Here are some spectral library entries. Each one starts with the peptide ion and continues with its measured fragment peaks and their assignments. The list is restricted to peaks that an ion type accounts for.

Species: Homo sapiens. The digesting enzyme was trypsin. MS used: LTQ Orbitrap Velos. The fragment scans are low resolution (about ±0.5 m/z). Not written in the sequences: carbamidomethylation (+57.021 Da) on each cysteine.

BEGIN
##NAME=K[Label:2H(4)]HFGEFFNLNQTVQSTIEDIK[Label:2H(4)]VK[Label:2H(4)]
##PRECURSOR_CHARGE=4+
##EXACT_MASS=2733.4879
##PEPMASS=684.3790
mz	Rel. Int.	assignment
417.22	0.04	b3
449.35	0.13	b7++
495.37	0.08	y4
506.43	0.18	b8++
562.89	0.46	b9++
575.60	0.22	y15+++
634.57	0.23	y11++
666.43	0.54	b17+++
675.04	0.67	b11-H2O++
725.54	0.11	b12-H2O++
739.53	0.23	y6
748.99	0.39	y13++
805.71	1.00	y14++
862.67	0.38	y15++
868.18	0.25	y22+++
919.59	0.42	y16++
1011.40	0.06	b8
1040.57	0.10	y9
1041.52	0.03	y9 13C
1124.46	0.05	b9
1125.53	0.03	b9 13C
1168.57	0.08	y10
1169.57	0.04	y10 13C
END
Match confidence: very high

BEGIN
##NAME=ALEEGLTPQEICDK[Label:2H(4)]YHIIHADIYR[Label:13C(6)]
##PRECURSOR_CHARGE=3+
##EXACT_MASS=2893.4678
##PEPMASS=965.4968
mz	Rel. Int.	assignment
457.27	0.04	y3
613.31	0.03	b6
643.33	0.05	y5
714.29	0.05	b7
780.36	0.07	y6
793.36	0.24	b8-H2O or y19-H2O+++
818.28	0.11	y20+++
851.30	0.12	b22+++
861.06	0.09	y21+++
893.45	0.10	y7
1006.43	0.03	y8
1058.08	0.04	b18++
1091.08	1.00	y17++
1141.69	0.50	y18++
1198.19	0.10	y19++
1219.68	0.07	b21++
1226.62	0.25	y20++
1291.56	0.10	y21++
1306.52	0.04	y10
1355.71	0.09	y22++
END
Match confidence: very high

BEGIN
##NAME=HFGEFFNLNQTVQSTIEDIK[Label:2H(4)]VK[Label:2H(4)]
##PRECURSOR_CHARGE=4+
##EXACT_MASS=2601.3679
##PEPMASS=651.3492
mz	Rel. Int.	assignment
285.06	0.03	b2
383.05	0.10	b6++
423.21	0.02	y11+++
440.26	0.20	b7++
471.21	0.06	b4
496.83	0.37	b8++
537.67	0.18	y14+++
553.87	0.09	b9++
575.38	0.26	y15+++
613.38	0.24	y16+++
618.16	0.58	b5
619.26	0.14	b5 13C
634.41	0.36	y11++
685.04	0.45	y12++
739.65	0.14	y6
748.98	0.65	y13++
765.29	0.22	b6
805.76	1.00	y14++
862.26	0.36	y15++ or b7-NH3
879.29	0.49	b7
880.31	0.20	b7 13C
919.55	0.38	y16++
992.38	0.09	b8
993.39	0.05	b8 13C
END
Match confidence: very high

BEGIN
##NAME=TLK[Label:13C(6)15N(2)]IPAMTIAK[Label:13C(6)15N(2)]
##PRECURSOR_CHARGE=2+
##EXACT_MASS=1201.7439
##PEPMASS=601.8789
mz	Rel. Int.	assignment
187.13	0.03	a2
215.13	0.02	b2
226.12	0.02	y2
351.23	0.09	b3
446.32	0.07	b4-H2O
464.33	0.46	b4
465.33	0.06	b4 13C
494.86	0.44	y9++
593.04	0.14	prec-H2O++
642.39	0.02	y6
739.42	1.00	y7
740.42	0.32	y7 13C
852.51	0.28	y8
853.50	0.11	y8 13C
988.59	0.12	y9
989.56	0.05	y9 13C
1048.61	0.02	b10
END
Match confidence: very high